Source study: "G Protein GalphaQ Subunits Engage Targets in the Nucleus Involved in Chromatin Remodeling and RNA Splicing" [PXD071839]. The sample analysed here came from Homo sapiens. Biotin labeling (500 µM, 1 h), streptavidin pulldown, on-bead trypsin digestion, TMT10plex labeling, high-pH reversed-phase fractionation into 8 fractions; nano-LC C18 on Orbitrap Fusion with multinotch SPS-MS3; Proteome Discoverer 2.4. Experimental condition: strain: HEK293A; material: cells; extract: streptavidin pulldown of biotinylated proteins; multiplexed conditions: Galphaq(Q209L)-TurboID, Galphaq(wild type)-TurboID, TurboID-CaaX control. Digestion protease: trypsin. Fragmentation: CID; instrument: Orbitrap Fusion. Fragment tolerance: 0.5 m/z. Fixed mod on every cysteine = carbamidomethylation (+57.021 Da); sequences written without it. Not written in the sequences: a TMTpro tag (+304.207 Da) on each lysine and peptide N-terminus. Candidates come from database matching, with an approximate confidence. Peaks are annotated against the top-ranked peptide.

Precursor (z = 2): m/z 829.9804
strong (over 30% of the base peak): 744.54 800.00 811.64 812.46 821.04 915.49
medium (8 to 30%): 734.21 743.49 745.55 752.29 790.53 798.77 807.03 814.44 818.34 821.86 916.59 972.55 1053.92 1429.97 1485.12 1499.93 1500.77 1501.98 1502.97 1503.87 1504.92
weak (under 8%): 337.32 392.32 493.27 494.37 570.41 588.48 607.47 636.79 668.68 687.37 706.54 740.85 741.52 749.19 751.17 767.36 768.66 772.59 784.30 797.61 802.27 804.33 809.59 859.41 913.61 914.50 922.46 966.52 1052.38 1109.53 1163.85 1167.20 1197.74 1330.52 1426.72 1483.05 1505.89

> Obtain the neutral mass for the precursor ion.
1657.946 Da, calculated as (m/z − 1.00728) × 2.

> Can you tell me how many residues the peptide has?
Residue count: 9.

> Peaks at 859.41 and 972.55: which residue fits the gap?
A difference of 113.14 is observed; it matches leucine or isoleucine (L/I), residue mass 113.08.

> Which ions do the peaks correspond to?
y2	607.47
y3	744.54
y4	859.41
y5	972.55
b1	392.32
b4	687.37
b6	915.49
b7	1052.38
b8	1485.12
precursor-H2O++	821.04
y3 isotope	745.55
b6 isotope	916.59

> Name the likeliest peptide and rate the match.
SASHLDHKR (confident)

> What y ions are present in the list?
y2, y3, y4 and y5.

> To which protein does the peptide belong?
Copper-transporting ATPase 1 (ATP7A, Q04656), residues 637 to 645.

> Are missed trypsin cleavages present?
Count: 1. Location: after K8.

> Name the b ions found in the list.
b1, b4, b6, b7 and b8.